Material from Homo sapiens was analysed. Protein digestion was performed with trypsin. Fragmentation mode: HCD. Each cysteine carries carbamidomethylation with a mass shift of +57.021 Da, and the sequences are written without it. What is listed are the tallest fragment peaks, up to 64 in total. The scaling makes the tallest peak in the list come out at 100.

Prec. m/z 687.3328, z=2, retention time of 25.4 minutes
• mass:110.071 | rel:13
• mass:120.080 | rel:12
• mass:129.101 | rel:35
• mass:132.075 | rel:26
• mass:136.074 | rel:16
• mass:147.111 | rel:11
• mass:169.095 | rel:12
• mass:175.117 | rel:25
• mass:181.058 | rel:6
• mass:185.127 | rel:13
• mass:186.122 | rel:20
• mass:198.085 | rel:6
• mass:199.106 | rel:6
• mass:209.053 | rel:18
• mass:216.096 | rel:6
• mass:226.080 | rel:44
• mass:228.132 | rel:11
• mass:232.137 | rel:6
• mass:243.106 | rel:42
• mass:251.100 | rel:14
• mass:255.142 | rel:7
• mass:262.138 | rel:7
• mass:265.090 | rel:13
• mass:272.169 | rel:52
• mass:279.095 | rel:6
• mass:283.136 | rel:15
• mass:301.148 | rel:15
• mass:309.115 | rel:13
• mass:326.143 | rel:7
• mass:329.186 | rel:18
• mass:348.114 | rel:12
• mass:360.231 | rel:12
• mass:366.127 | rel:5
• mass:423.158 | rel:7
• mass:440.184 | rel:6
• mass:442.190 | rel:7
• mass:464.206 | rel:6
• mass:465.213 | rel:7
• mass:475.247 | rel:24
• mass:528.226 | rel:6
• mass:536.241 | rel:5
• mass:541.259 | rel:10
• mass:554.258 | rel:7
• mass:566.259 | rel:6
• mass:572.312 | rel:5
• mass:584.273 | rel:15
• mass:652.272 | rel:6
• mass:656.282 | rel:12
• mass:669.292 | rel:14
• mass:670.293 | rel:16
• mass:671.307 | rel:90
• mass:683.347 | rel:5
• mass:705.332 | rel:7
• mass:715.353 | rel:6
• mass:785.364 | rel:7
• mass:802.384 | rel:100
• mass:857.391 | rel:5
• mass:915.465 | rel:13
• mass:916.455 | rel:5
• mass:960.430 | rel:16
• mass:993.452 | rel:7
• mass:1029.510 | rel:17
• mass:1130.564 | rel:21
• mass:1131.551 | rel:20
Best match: NQTNLPTENVDK as its M+1 isotope (0.90)
Elemental formula: C56H93N17O23 | Bond coverage: 8 of 11 | Organism: Homo sapiens | Measured neutral mass: 1372.651 Da (M+1 peak) | Residues the ladder does not order: N1-Q2, T7-E8, N9-V10
Explained peaks:
- y1-H2O, 129.101
- y1, 147.111
- b2-NH3, 226.080
- b2, 243.106
- y2, 262.138
- b3-H2O, 326.143
- b4-H2O, 440.184
- int PTEN, 442.190
- y4, 475.247
- int PTENV, 541.259
- b5-NH3, 554.258
- int PTENVD, 656.282
- y6, 705.332
- y7-NH3, 785.364
- y7, 802.384
- y8, 915.465
- y9, 1029.510
- y10, 1130.564